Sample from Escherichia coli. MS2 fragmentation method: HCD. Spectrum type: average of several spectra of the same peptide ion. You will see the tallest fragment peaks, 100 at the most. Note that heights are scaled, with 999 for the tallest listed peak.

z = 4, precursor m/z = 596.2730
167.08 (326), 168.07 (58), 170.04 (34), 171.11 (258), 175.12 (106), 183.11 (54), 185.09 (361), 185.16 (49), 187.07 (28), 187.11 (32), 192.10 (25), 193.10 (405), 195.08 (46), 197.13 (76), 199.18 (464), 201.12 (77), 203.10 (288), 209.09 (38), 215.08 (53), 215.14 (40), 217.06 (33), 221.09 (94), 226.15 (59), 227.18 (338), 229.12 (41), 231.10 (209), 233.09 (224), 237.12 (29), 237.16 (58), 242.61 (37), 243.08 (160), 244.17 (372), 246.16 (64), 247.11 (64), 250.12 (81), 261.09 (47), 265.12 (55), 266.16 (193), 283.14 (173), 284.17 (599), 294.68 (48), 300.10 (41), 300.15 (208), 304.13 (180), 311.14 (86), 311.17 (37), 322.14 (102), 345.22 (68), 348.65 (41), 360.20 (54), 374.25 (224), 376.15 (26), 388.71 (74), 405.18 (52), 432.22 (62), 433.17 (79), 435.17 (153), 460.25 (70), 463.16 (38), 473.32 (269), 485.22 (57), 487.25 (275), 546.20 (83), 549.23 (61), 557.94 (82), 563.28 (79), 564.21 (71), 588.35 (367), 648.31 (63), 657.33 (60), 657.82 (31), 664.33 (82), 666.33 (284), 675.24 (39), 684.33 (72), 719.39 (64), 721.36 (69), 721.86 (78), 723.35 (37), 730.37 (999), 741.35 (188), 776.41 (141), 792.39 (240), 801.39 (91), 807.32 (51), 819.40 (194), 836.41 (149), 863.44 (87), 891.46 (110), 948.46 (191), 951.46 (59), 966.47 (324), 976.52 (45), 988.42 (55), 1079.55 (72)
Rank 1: EMGYTEPDPRDDLSGMDVARK
Match confidence: 0.99
Elemental formula: C98H156N28O37S2
Calculated monoisotopic mass: 2381.0628 Da
Backbone bonds with an ion: 11 of 20
Protein: Bifunctional aspartokinase/homoserine dehydrogenase 1 (thrA, P00561)
Protein positions: 662-682
Assignments:
- 233.09: a(2)
- 237.16: y(4)(2+)
- 243.08: b(2)-H2O
- 261.09: b(2)
- 294.68: y(5)(2+)
- 300.10: b(3)-H2O
- 304.13: internal GYT-H2O
- 322.14: internal GYT
- 360.20: y(6)(2+)
- 374.25: y(3)
- 388.71: y(7)(2+)
- 432.22: y(8)(2+)
- 463.16: b(4)-H2O
- 473.32: y(4)
- 487.25: y(13)(3+)
- 557.94: y(15)(3+)
- 564.21: b(5)-H2O
- 588.35: y(5)
- 684.33: internal PRDDLS
- 719.39: y(6)
- 721.36: y(13)-H2O(2+)
- 721.86: y(13)-NH3(2+)
- 730.37: y(13)(2+)
- 776.41: y(7)
- 836.41: y(15)(2+)
- 863.44: y(8)
- 951.46: y(17)(2+)
- 976.52: y(9)